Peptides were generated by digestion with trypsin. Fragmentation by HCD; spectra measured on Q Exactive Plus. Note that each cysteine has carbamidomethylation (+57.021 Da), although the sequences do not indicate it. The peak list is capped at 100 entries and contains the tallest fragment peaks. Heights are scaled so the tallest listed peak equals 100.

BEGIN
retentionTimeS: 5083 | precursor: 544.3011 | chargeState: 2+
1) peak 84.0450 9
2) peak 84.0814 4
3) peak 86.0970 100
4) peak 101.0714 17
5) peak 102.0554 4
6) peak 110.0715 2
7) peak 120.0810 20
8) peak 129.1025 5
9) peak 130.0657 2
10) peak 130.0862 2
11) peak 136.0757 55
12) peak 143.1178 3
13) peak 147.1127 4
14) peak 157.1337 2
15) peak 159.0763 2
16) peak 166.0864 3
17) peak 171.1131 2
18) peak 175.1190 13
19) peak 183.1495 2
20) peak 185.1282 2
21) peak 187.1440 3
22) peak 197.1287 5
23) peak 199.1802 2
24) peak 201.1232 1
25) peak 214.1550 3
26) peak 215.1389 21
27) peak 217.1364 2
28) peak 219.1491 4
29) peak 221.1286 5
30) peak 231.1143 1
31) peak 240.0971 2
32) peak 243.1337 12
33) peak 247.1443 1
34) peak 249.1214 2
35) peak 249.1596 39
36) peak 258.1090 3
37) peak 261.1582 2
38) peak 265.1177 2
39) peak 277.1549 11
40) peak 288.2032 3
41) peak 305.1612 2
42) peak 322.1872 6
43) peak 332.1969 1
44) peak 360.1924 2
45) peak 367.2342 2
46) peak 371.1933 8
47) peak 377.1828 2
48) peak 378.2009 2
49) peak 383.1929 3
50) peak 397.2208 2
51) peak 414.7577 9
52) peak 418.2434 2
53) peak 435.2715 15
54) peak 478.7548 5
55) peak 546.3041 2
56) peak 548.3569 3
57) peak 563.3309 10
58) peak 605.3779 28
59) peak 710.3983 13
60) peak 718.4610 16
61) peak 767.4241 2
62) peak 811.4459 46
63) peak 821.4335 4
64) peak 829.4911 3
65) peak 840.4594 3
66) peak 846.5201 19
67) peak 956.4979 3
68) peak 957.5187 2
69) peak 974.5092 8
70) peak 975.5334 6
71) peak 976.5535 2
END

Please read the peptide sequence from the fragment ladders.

Precursor at m/z 544.3011 and 2+, hence neutral mass 1086.588 Da.

Starting from water plus a proton (19.018), the y series reads from the C-terminus:
y1 175.1190: +156.1012 = R
y2 288.2032: +113.0842 = L/I
y3 435.2715: +147.0683 = F
y4 563.3309: +128.0594 = Q
y5 710.3983: +147.0674 = F
y6 811.4459: +101.0476 = T
y7 974.5092: +163.0633 = Y
Final y -> MH+: 113.09 = L/I

b ions read from the N-terminal end; the starting point is a proton (1.007):
b2 277.1549: +276.1476 = a gap that could be L/I + Y
b3 378.2009: +101.0460 = T

Match = LYTFQFLR, mass (calc.) = 1086.586 Da. These steps cannot tell L from I.

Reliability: almost certain
Fragment ions: 86.0970: imm L/I | 136.0757: imm Y | 811.4459: y6 | 249.1596: a2 | 120.0810: imm F | 101.0714: imm Q | 435.2715: y3 | 175.1190: y1 | 710.3983: y5 | 277.1549: b2 | 563.3309: y4 | 84.0450: imm Q-17 | 974.5092: y7 | 221.1286: internal TF-28 | 478.7548: y7-18^2 | 956.4979: y7-18 | 288.2032: y2 | 378.2009: b3 | 418.2434: y3-17 | 377.1828: internal TFQ | 546.3041: y4-17 | 397.2208: y6-18^2 | 360.1924: b3-18 | 261.1582: internal FL | 265.1177: internal YT | 249.1214: internal TF | 231.1143: internal TF-18
Another precursor seems to contribute: LEQLGLLFR (2+, m/z 544.83): 243.1337: b2 | 322.1872: y2 | 371.1933: b3 | 548.3569: y4 | 605.3779: y5 | 718.4610: y6 | 846.5201: y7